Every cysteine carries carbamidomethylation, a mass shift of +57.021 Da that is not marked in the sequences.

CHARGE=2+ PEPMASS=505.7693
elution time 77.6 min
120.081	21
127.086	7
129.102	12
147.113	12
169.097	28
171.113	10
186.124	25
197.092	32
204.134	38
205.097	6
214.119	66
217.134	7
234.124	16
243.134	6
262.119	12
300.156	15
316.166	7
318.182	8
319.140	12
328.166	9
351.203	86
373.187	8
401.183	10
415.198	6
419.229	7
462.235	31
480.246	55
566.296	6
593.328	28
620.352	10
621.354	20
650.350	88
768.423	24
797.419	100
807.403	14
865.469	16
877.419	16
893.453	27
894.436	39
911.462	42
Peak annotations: 147.113 y1, 204.134 y2, 351.203 y3, 480.246 y4, 593.328 y5, 650.350 y6, 797.419 y7, 911.462 y8, 214.119 b2, 807.403 b7, 129.102 y1-18, 462.235 y4-18, 893.453 y8-18, 894.436 y8-17, 197.092 b2-17, 401.183 b4-17, 186.124 a2, 171.113 GI internal, 205.097 FG internal, 234.124 NF-28 internal, 243.134 IE internal, 262.119 NF internal, 300.156 GIE internal, 318.182 FGI internal, 319.140 NFG internal, 120.081 imm. F
Best hit: VNFGIEFGK
Conf.: almost certain, 99%
Mods: none
Bonds covered: 8 of 8
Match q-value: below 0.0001
Residues the ladder does not order: none

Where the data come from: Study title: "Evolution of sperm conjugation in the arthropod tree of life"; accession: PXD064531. Conditions of this sample: organism: Cuerna striata; material: spermatostyles (pooled from several males); extract: SDS-PAGE gel slice, in-gel tryptic digest; fraction: gel slice 2. The proteins were cleaved with trypsin. Instrument | Orbitrap Fusion Lumos.